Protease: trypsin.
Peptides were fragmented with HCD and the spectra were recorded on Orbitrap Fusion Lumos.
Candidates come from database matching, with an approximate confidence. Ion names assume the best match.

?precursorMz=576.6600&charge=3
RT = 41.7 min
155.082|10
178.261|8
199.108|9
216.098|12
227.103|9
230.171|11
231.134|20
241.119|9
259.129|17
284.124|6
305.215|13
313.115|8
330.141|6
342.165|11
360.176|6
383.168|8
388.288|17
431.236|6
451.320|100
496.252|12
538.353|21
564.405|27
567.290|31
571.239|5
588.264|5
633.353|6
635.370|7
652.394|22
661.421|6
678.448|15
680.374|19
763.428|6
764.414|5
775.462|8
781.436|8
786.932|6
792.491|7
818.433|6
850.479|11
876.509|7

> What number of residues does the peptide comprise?
14 residues in total.

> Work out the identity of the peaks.
m/z 155.082: internal GP
m/z 199.108: internal PE-CO
m/z 227.103: internal PE
m/z 284.124: internal GPE
m/z 305.215: whole tag
m/z 383.168: b4
m/z 431.236: y5-NH3++
m/z 451.320: y1
m/z 496.252: b5
m/z 538.353: y2
m/z 567.290: b6
m/z 635.370: y3-NH3
m/z 652.394: y3
m/z 680.374: b7
m/z 763.428: y4-H2O
m/z 764.414: y4-NH3
m/z 781.436: y4
m/z 850.479: b9

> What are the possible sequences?
STHGLAILGPENSK[TMTpro] (99%)

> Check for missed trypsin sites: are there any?
None.

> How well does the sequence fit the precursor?
Computed m/z 576.6586, giving +2.5 ppm error.

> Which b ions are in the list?
b4, b5, b6, b7 and b9.